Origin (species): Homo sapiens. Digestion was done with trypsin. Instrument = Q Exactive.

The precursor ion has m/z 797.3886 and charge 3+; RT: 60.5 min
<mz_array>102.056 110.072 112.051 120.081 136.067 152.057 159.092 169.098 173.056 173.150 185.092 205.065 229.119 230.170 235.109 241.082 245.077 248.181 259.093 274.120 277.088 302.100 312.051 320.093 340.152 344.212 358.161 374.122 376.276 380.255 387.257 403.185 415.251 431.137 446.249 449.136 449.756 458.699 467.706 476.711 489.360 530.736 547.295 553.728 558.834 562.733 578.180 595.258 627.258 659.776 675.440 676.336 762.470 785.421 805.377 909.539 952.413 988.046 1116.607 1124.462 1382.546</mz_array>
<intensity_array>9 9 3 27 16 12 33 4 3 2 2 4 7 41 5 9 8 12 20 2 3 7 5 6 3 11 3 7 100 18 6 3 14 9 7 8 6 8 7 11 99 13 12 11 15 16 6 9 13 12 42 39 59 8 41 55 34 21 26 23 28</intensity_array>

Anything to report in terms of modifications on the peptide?
Yes: a TMT 6/10/11-plex tag on the N-terminus, oxidation on M6 and a TMT 6/10/11-plex tag on K16.

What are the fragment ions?
102.06 (immonium E), 120.08 (immonium F), 159.09 (immonium W), 173.06 (internal GD), 205.07 (internal M(+15.99)G), 229.12 (internal EV), 230.17 (cleaved tag), 235.11 (internal FS), 241.08 (internal EE-H2O), 245.08 (internal DE), 259.09 (internal EE), 274.12 (internal SW), 302.10 (internal GDE), 320.09 (internal M(+15.99)GD), 340.15 (internal EEV-H2O), 358.16 (internal EEV), 374.12 (internal DEE), 376.28 (y1), 446.25 (b2), 449.14 (internal EM(+15.99)GD), 489.36 (y2), 547.30 (b3), 675.44 (y3), 676.34 (b4), 762.47 (y4), 805.38 (b5), 909.54 (y5), 952.41 (b6), 1124.46 (b8), 1382.55 (b10)

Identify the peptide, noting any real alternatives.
{"(+229.16)-SETEEM(+15.99)GDEEVFSWLK(+229.16)": "secure"}